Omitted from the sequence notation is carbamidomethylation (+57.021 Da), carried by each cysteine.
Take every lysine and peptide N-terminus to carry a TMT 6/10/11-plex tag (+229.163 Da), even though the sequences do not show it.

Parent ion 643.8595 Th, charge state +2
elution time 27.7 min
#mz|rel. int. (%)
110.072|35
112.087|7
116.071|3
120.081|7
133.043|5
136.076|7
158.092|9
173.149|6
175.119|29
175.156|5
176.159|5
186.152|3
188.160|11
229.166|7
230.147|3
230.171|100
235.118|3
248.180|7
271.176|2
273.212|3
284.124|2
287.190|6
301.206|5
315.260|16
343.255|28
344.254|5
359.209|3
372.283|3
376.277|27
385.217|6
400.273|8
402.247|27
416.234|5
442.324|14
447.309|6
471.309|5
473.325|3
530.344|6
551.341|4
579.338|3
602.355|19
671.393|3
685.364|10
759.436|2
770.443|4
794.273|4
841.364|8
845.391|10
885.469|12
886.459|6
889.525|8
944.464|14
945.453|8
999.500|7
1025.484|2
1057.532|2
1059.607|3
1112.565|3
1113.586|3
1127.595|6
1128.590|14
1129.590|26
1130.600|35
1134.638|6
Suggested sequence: LVCPADNLR (confident, 99%)
Mods: only the fixed ones; Theoretical neutral mass: 1285.7015 Da; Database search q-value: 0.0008; From protein: von Willebrand factor (VWF, P04275); Residues: 774-782; Measured neutral mass: 1285.704 Da
Annotated peaks:
tag ion	230.171
y(1)+	175.119
b(1)+	343.255
y(3)+	402.247
b(3)+	602.355
a(1)+	315.260
y(8)+	944.464
b(2)+	442.324
b(6)+	885.469
y(7)+	845.391
y(6)+	685.364
y(1)-NH3+	158.092
R-NH3 immonium	112.087
y(3)-NH3+	385.217
C(cam) immonium	133.043
b(5)+	770.443
PAD internal	284.124
y(2)-NH3+	271.176

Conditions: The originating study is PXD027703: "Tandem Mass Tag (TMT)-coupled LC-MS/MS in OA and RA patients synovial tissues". The analysed material came from Homo sapiens. Quantitative proteomics comparing synovial tissue from rheumatoid arthritis and osteoarthritis patients undergoing joint replacement. Patient samples were pooled into three groups per disease, TMT-labelled, combined into one multiplex and fractionated by high pH reversed phase; each run is one fraction of the mixed sample. Recorded for this sample: run type: fraction series; material: synovial tissue; mixed groups: rheumatoid arthritis pools and osteoarthritis pools; extract: high pH reversed-phase peptide fraction. The proteins had been digested by trypsin. Instrument: Q Exactive; fragmentation: HCD.